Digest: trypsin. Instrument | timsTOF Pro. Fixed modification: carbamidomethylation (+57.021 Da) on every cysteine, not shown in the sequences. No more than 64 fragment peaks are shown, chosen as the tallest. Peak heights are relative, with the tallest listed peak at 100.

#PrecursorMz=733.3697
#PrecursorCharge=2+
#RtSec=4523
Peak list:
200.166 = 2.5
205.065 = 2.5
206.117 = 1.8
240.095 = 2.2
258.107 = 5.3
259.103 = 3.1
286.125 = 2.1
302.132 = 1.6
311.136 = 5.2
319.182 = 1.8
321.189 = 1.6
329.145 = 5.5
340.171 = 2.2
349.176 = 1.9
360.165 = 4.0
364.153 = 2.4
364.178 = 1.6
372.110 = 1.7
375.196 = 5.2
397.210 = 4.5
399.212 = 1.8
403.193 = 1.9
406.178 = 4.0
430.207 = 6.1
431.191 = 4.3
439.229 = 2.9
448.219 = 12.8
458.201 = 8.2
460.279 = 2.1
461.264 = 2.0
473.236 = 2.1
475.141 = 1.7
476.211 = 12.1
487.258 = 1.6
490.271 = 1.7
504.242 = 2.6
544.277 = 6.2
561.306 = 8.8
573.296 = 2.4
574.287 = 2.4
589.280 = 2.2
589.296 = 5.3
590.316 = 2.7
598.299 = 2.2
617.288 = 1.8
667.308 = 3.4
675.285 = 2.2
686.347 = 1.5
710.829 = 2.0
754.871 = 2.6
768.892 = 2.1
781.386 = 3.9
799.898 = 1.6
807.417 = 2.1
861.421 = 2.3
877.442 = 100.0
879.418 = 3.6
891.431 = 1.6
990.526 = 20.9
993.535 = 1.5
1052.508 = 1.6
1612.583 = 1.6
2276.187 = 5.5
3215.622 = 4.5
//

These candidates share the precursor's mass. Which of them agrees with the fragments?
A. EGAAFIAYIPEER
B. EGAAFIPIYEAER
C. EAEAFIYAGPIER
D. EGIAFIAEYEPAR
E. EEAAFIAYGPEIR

EGAAFIPIYEAER, listed as B. A count of matched b and y ions gives 7 for A, 11 for B, 0 for C, 0 for D and 0 for E.

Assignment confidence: 0.99
Annotation: 240.095 b3-H2O, 258.107 b3, 311.136 b4-H2O, 329.145 b4, 375.196 y3, 439.229 y7(2+), 448.219 a5, 458.201 b5-H2O, 476.211 b5, 487.258 y8-NH3(2+), 504.242 y4, 561.306 a6, 574.287 internal-PIYEA, 589.296 b6, 667.308 y5, 686.347 b7, 877.442 y7, 990.526 y8